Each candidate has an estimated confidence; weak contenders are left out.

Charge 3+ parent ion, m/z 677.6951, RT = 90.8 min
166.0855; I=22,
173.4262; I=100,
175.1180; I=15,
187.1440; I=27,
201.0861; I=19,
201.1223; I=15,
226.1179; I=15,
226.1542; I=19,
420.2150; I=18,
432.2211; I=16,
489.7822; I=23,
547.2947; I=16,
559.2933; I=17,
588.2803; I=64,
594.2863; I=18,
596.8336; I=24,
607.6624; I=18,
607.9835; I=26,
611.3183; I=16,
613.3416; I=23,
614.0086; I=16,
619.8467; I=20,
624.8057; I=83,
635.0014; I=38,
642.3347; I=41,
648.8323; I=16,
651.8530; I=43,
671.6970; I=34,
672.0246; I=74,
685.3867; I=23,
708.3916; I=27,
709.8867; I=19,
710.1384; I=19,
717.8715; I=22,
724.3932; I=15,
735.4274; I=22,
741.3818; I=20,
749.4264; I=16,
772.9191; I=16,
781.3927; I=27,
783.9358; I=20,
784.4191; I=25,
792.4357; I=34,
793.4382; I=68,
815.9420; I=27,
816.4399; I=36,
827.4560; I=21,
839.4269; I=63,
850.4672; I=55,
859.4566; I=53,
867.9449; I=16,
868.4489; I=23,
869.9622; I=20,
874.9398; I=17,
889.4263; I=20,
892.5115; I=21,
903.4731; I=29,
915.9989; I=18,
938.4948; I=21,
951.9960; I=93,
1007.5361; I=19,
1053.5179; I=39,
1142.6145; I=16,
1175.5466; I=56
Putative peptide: KPAAENIDVDKN[+0.9840]GKITGLF (confidence 0.98)
Explained intensity: 37%
From protein: Formate--tetrahydrofolate ligase (fhs, A0AA41FHF6)
Location: 538-556
Organism: Enterocloster citroniae
Fragment assignments:
951.9960 y18++
672.0246 precursor-NH3+++
839.4269 b8
850.4672 y8
1053.5179 b10
635.0014 y18+++
671.6970 precursor-H2O+++
903.4731 y17++
596.8336 y11++
868.4489 b17-NH3++
489.7822 y9++
166.0855 y1
735.4274 y7
938.4948 b9
741.3818 b14++
226.1542 b2
420.2150 b8++
594.2863 b6-NH3
611.3183 b6
547.2947 y10++
648.8323 b12++
867.9449 y16++
724.3932 b7

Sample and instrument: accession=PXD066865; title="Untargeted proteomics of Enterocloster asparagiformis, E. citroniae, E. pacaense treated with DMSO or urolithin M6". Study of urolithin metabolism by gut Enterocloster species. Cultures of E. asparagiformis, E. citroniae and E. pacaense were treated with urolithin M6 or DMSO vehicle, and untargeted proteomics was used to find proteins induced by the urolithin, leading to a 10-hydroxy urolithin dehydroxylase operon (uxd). The sample: material: cell lysate; treatment: vehicle (DMSO); time: 4 h. Protein cleavage by trypsin. Data acquired on Orbitrap Fusion.